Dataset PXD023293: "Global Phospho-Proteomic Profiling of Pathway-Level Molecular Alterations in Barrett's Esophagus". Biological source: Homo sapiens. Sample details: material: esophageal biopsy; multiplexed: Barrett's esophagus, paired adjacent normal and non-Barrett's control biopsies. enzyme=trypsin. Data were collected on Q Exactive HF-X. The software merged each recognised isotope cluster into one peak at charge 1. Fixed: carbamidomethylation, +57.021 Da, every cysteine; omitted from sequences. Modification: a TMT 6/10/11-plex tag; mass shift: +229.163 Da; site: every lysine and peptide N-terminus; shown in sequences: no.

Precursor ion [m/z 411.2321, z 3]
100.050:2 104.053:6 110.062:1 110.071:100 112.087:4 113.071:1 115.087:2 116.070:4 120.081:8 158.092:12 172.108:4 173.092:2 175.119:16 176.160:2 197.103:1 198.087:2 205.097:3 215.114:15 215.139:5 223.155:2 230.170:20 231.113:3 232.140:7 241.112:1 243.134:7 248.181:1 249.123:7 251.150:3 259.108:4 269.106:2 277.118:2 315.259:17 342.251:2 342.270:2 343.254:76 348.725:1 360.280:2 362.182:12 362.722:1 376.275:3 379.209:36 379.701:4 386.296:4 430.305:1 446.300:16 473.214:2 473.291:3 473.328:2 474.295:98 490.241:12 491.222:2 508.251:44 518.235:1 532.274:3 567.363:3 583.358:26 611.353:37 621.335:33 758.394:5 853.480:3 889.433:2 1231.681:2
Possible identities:
- LMHLEFGR, firm, 99%
Modified residues: only the fixed ones
Calculated monoisotopic mass: 1230.6746 Da
Precursor mass error: -0.1 ppm
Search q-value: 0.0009
From protein: Collagen alpha-3(VI) chain (COL6A3, P12111)
Observed mass: 1230.674 Da
Residues the ladder does not order: none
Assigned peaks: 175.119 = y1 | 232.140 = y2 | 379.209 = y3 | 508.251 = y4 | 621.335 = y5 | 758.394 = y6 | 379.701 = y6 2+ | 889.433 = y7 | 343.254 = b1 | 474.295 = b2 | 611.353 = b3 | 362.722 = b4 2+ | 853.480 = b5 | 158.092 = y1-NH3 | 215.114 = y2-NH3 | 362.182 = y3-NH3 | 490.241 = y4-H2O | 491.222 = y4-NH3 | 315.259 = a1 | 446.300 = a2 | 583.358 = a3 | 1231.681 = precursor | 205.097 = internal FG | 215.139 = internal LE-CO | 223.155 = internal HL-CO | 241.112 = internal MH-CO | 243.134 = internal LE | 249.123 = internal EF-CO | 251.150 = internal HL | 259.108 = internal EF-H2O | 269.106 = internal MH | 277.118 = internal EF | 104.053 = imm. M | 110.071 = imm. H | 112.087 = imm. R-NH3 | 120.081 = imm. F | 230.170 = whole tag